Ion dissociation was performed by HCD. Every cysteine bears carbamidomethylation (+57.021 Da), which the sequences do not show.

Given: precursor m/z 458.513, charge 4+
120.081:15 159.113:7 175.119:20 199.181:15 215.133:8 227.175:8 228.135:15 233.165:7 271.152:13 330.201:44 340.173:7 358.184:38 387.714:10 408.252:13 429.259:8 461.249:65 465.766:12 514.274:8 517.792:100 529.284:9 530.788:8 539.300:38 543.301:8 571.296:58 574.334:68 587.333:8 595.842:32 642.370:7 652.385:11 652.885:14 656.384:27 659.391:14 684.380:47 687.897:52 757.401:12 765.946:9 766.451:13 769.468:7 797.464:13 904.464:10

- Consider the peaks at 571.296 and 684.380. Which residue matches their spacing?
  Gap of 113.084 observed, consistent with residue mass 113.084 for leucine or isoleucine (L/I).

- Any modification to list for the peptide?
  The answer is no.

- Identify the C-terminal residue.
  Arginine, written R.

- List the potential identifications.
  * RNSVGGLLLFDITNRR	0.99

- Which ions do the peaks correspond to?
  175.12 y1; 659.39 y5; 330.20 y5++; 387.71 y6++; 461.25 y7++; 517.79 y8++; 574.33 y9++; 687.90 y12++; 271.15 b2; 358.18 b3; 514.27 b5; 571.30 b6; 684.38 b7; 797.46 b8; 529.28 y4-NH3; 642.37 y5-NH3; 757.40 y6-NH3; 904.46 y7-NH3; 340.17 b3-H2O; 543.30 a6; 656.38 a7; 769.47 a8; 199.18 int(LL-CO); 227.18 int(LL); 228.14 int(GGL); 120.08 imm. F

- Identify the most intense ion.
  The ion at m/z 517.792 is y8++, corresponding to the last 8 residues (LFDITNRR), charge 2+.

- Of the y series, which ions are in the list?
  y1, y5, y6, y7, y8, y9 and y12.